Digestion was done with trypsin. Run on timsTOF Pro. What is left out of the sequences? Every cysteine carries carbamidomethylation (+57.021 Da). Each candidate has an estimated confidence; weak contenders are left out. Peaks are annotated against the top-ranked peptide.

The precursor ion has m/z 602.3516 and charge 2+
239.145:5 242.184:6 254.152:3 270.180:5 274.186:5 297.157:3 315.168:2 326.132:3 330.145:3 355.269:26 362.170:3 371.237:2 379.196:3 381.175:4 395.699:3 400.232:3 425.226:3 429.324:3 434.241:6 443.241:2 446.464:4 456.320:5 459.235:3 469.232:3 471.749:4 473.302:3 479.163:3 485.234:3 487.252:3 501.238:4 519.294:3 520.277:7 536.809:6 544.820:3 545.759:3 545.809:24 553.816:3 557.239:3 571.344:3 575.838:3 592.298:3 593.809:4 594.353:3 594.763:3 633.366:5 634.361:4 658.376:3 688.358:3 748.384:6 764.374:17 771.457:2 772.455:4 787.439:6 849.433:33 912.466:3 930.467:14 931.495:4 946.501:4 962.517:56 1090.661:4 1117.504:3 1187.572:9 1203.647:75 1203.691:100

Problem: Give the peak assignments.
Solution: 520.277: y5+; 633.366: y6+; 748.384: y7+; 849.433: y8+; 425.226: y8++; 962.517: y9+; 545.809: y10++; 242.184: b2+; 355.269: b3+; 456.320: b4+; 571.344: b5+; 771.457: b7+; 315.168: y3-NH3+; 536.809: y10-H2O++; 1203.691: prec+

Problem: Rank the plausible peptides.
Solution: IKITDLSTGQK
Reliability: 0.99
Alternative assignments: none close

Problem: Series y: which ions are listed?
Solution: y5, y6, y7, y8, y9 and y10.

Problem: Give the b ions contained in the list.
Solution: b2, b3, b4, b5 and b7.

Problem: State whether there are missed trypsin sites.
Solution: The missed-cleavage count is 1, with no cut after K2.

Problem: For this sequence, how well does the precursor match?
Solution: Error +1.3 ppm vs. calculated m/z 602.3508.